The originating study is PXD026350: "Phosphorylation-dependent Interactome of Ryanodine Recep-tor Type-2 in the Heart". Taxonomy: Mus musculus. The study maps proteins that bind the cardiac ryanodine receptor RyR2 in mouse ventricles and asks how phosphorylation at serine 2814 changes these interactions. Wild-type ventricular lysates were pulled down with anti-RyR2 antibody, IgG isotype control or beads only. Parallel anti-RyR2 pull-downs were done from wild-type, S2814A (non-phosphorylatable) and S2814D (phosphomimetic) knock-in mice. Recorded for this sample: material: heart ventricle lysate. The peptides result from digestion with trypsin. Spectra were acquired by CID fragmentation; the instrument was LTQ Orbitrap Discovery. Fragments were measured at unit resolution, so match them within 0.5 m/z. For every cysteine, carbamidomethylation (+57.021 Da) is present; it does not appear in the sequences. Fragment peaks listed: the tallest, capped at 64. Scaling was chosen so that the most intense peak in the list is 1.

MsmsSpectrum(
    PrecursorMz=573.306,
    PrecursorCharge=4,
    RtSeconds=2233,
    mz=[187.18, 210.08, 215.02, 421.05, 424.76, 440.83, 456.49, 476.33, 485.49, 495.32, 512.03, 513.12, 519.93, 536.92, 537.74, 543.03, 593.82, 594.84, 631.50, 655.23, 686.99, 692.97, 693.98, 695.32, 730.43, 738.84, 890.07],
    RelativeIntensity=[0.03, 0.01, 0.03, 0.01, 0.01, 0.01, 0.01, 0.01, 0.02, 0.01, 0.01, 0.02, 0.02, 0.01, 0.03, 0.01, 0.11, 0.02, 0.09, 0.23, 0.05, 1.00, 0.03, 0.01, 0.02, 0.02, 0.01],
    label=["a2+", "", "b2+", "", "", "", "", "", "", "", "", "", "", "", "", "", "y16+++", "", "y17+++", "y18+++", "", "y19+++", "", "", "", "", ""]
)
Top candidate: TLLALGCHVGIADEHAEEKVK, 90%
Explained intensity: 80%
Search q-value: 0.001
Protein: Ryanodine receptor 2 (Ryr2, E9Q401)
Protein's organism: Mus musculus
Neutral mass: 2289.195 Da